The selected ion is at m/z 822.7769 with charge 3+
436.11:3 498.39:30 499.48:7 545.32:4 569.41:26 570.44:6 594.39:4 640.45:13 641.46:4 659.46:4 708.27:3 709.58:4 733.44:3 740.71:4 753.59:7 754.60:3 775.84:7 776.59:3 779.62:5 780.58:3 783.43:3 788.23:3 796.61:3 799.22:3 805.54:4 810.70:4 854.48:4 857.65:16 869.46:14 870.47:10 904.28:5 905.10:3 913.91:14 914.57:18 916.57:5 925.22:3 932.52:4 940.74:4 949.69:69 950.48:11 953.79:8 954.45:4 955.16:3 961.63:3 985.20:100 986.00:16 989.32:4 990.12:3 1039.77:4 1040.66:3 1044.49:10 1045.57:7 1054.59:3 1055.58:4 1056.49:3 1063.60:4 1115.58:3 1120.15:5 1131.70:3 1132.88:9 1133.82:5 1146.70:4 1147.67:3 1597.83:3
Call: IGVAYNDPTIASGYGAYIAAPLLR
Probability correct: 0.90
Calculated mass: 2465.2955 Da
Precursor mass error: +5.4 ppm
Bond coverage: 11 of 23
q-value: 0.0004
Neutral mass: 2465.309 Da
Order not fixed by the main ion series: I1-A4, Y5-N6, P8-I10, S12-A16, P21-L23
Matched peaks:
985.20  b20^2
949.69  b19^2
498.39  y4
569.41  y5
857.65  b17^2
913.91  b18^2
640.45  y6
1044.49  b10
499.48  y4 M+1
753.59  y7
1045.57  b10 M+1
570.44  y5 M+1
916.57  y8
641.46  y6 M+1
1146.70  b23^2
1063.60  y20^2
925.22  y18^2
1115.58  b11
754.60  y7 M+1
733.44  b7

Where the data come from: Organism(s): Magallana gigas. Sample conditions: material: gill mitochondria; extract: phosphoprotein-enriched mitochondrial proteins. Peptides were produced with trypsin as the protease. Fragment m/z values are accurate only to about 0.5.